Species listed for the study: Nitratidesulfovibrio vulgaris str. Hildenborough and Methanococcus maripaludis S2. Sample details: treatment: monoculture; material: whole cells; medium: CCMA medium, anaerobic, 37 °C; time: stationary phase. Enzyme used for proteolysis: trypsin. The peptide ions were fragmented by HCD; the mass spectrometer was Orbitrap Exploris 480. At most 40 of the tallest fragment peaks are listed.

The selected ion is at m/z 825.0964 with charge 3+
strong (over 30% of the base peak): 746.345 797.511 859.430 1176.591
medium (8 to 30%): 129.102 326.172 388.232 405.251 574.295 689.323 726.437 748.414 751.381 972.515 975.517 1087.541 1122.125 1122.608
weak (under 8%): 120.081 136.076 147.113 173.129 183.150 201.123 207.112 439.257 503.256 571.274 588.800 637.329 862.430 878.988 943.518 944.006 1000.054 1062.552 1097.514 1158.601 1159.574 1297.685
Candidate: KYLPDTSGISNPLDLIGDADVNR (0.99)
Modified residues: none
Precursor mass error: +7.2 ppm
Cleavages seen: 14 of 22
Organism: Methanococcus maripaludis
Observed mass: 2472.267 Da
Marked peaks:
136.08	Imm-Y
173.13	int(IS-CO)
201.12	int(IS)
326.17	int(LPD)
388.23	y3
405.25	b3
439.26	int(PLDL)
503.26	y4
571.27	int(PDTSGI)
574.30	y5
588.80	b11²⁺
637.33	b12²⁺
689.32	y6
746.35	y7
751.38	b14²⁺
859.43	y8
862.43	b8
972.52	y9
975.52	b9
1062.55	b10
1087.54	y10
1159.57	b11-NH3
1176.59	b11
1297.69	y12